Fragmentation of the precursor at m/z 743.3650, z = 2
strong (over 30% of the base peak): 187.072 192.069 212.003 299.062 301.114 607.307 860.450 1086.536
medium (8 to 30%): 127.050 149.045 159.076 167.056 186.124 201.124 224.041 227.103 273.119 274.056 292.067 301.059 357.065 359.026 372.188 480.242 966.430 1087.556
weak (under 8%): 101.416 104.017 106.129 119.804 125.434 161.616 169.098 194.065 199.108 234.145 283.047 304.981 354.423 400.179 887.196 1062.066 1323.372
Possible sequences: not identified
Neutral mass: 1484.715 Da

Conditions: Source organism: Bacillus subtilis subsp. subtilis str. 168. Sample details: strain: 168. Enzyme used for proteolysis: trypsin. For these measurements the instrument was Q Exactive.